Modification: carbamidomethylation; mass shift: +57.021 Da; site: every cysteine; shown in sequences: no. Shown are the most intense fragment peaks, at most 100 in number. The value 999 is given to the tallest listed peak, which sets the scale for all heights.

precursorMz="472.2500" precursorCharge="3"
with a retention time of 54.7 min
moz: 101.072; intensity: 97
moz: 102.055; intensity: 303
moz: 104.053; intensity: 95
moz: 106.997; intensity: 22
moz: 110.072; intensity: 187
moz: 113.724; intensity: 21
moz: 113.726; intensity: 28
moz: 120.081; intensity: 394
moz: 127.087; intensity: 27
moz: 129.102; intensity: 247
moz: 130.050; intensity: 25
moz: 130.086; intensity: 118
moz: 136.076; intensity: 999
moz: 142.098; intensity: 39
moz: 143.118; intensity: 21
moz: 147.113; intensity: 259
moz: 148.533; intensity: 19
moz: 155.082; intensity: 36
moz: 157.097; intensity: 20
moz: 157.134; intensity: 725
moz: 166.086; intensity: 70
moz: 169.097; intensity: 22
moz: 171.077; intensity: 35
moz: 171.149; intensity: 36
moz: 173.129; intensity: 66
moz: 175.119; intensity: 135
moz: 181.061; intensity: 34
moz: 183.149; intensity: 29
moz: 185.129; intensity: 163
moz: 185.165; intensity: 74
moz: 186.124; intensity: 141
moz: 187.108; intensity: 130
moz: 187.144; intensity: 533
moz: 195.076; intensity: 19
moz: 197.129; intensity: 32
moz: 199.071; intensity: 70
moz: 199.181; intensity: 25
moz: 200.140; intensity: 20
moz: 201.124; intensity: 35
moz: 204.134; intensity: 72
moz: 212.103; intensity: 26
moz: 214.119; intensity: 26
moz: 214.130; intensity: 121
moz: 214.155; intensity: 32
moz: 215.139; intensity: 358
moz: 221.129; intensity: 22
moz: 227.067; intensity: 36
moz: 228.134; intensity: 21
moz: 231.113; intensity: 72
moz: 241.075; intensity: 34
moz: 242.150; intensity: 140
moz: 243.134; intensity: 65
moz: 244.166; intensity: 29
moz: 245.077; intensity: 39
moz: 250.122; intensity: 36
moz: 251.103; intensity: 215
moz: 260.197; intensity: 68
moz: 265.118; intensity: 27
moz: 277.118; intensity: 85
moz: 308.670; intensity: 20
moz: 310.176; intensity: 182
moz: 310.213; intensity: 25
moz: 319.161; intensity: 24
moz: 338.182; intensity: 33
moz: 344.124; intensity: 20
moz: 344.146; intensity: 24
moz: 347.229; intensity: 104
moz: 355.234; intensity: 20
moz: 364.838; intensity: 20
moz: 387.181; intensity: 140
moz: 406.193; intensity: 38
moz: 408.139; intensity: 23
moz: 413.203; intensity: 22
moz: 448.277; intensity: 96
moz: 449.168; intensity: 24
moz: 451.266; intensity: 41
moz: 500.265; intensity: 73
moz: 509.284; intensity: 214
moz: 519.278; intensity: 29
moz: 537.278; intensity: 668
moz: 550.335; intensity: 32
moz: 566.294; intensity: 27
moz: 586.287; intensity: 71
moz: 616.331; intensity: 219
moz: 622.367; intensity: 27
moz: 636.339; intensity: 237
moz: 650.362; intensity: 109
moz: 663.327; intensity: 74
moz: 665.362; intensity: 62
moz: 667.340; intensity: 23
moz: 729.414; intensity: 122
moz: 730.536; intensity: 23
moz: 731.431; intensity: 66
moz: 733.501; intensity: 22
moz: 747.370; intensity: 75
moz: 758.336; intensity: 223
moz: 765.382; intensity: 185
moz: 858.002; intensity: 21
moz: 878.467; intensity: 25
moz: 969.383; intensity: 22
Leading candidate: RGPPEIEGMTSLK (99%)
Chemical formula: C60H103N17O20S
Precursor error: -0.3 ppm
Matched intensity: 28%
Bonds covered: 8 of 12
Neutral mass: 1413.728 Da
Order not shown by the fragments: R1-G2, P3-E5, G8-M9
What each peak is: 147.113 [y1] | 260.197 [y2] | 347.229 [y3] | 448.277 [y4] | 636.339 [y6] | 765.382 [y7] | 878.467 [y8] | 214.130 [b2] | 537.278 [b5] | 650.362 [b6] | 129.102 [y1-H2O] | 130.086 [y1-NH3] | 747.370 [y7-H2O] | 509.284 [a5] | 622.367 [a6] | 102.055 [Imm-E] | 104.053 [Imm-M]

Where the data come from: Cleaved with trypsin. Recorded on Q Exactive.